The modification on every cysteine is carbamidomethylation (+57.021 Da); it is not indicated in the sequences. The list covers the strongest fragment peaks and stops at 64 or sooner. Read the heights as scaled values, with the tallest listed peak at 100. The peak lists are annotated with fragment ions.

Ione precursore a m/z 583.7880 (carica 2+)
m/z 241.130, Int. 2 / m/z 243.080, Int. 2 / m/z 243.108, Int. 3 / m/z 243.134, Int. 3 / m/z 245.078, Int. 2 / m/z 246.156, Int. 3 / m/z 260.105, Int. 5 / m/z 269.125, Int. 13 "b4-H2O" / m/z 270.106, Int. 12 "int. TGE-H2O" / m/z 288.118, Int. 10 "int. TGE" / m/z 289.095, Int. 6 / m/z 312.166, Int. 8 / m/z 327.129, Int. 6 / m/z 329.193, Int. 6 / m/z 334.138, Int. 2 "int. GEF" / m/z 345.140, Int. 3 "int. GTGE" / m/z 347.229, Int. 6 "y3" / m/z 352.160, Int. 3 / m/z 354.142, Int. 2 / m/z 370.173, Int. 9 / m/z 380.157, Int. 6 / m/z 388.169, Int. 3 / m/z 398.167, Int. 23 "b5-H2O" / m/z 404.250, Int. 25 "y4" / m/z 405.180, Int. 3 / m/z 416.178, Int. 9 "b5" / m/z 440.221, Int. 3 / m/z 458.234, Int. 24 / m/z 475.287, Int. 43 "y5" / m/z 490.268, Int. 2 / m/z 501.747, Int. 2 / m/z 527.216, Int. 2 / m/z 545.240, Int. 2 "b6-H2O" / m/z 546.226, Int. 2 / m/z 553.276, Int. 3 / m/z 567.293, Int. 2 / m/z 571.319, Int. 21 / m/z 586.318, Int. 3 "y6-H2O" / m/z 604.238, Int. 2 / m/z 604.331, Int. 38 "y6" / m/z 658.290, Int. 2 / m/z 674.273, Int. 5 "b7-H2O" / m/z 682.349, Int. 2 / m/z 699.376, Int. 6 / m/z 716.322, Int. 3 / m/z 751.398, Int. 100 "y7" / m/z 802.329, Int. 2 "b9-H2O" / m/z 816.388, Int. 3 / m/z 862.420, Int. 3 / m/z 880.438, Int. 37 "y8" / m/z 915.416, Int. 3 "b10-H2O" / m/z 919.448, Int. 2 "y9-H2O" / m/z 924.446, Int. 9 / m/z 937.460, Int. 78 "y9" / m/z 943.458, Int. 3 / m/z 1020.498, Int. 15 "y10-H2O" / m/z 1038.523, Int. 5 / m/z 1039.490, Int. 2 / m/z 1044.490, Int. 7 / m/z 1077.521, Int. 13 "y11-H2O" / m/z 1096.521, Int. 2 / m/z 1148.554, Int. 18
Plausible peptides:
- AGTGEFEAGISK (confidence 99%)
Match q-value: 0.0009
Observed mass: 1165.561 Da
Peptide ends: one end was not made by the enzyme

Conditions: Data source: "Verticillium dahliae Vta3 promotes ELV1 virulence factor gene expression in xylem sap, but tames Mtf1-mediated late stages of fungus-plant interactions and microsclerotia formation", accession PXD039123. Sample source (organism): Verticillium dahliae JR2. Conditions of this sample: strain: JR2; material: mycelium; medium: potato dextrose medium; time: 5 days growth; extract: GFP-Trap pull-down eluate. Digest: trypsin. Mass spectrometer used: Q Exactive HF. Where isotope peaks gave a fragment's charge, it was converted to its singly charged m/z.